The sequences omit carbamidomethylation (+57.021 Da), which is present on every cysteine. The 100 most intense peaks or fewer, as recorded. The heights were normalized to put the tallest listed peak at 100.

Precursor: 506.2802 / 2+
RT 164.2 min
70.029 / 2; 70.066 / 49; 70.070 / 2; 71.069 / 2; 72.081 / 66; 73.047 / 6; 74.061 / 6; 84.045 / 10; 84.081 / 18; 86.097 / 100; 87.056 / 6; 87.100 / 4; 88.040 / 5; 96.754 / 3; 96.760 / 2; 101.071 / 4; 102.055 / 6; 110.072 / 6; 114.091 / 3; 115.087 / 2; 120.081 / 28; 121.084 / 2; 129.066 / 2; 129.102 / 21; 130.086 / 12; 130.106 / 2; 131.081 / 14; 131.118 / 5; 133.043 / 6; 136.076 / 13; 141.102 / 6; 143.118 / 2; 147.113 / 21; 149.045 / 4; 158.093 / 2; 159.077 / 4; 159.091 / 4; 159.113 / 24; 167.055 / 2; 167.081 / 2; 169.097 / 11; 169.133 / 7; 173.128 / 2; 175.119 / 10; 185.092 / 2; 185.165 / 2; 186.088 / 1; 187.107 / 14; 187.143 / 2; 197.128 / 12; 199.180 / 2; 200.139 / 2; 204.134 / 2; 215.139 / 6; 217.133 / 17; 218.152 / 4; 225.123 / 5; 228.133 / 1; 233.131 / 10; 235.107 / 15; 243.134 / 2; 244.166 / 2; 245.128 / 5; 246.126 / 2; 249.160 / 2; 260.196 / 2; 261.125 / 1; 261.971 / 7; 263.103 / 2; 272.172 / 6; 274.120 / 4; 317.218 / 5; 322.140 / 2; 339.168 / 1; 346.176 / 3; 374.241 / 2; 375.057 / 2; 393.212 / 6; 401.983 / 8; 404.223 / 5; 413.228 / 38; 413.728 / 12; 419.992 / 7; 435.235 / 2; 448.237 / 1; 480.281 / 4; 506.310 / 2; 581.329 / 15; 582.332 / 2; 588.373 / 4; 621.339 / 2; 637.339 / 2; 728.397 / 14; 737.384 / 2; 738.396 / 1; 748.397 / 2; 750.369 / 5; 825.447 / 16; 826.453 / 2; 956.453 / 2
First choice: VSPFTYGLK
How sure: secure, 99%
Molecular formula: C49H74N10O13; Monoisotopic mass: 1010.5437 Da; Precursor error: +2.1 ppm; Intensity explained: 67%; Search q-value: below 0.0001; From protein: 60S acidic ribosomal protein P0 (TRIADDRAFT_63360, B3S429); Position in protein: 180-188; Observed mass: 1010.546 Da; Residues whose order the peaks leave open: V1-S2
Annotated peaks:
70.07: P immonium
71.07: P immonium iso1
72.08: V immonium
74.06: T immonium
84.08: K-NH3 immonium
86.10: L/I immonium
87.10: L/I immonium iso1
120.08: F immonium
121.08: F immonium iso1
129.10: y1-H2O
130.09: y1-NH3
130.11: y1-H2O iso1
136.08: Y immonium
147.11: y1
159.11: a2
167.08: int. SP-H2O
169.10: b2-H2O
185.09: int. SP
187.11: b2
217.13: int. PF-CO
245.13: int. PF
260.20: y2
317.22: y3
322.14: int. TYG
346.18: int. PFT
404.22: y7-H2O²⁺
413.23: y7²⁺
413.73: y7²⁺ iso1
480.28: y4
581.33: y5
582.33: y5 iso1
728.40: y6
825.45: y7
826.45: y7 iso1

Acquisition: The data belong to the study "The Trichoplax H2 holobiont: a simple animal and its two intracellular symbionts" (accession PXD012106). Derived from Trichoplax sp. H2. Sample conditions: material: whole animals. Digestion of the proteins employed trypsin. Tandem mass spectra were obtained on Q Exactive by means of HCD fragmentation.